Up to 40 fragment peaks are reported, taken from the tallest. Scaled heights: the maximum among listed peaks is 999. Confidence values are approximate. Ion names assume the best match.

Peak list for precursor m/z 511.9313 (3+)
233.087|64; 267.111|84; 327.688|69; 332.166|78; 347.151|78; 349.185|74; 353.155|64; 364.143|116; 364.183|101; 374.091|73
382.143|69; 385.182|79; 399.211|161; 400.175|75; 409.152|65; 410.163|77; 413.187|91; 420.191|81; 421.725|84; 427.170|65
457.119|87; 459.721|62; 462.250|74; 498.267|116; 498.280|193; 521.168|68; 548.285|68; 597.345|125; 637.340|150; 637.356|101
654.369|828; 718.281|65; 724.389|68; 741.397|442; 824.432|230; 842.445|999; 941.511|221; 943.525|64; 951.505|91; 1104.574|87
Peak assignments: 399.211 (y3) | 498.280 (y4) | 597.345 (y5) | 654.369 (y6) | 327.688 (y6²⁺) | 741.397 (y7) | 842.445 (y8) | 421.725 (y8²⁺) | 941.511 (y9) | 1104.574 (y10) | 637.340 (y6-NH3) | 824.432 (y8-H2O) | 462.250 (y9-H2O²⁺) | 413.187 (b4-NH3) | 364.183 (int YVT) | 409.152 (int MNY)
What it could be:
#1 LAMNYVTSGVVSHR (prob. 0.99)
Monoisotopic mass: 1532.7769 Da
Explained intensity: 68%
Backbone bonds with an ion: 8 of 13
Order not shown by the fragments: L1-N4, S12-R14

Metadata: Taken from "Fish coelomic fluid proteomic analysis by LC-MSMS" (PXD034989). Enzyme used for proteolysis: trypsin. Analysis was carried out on timsTOF Pro.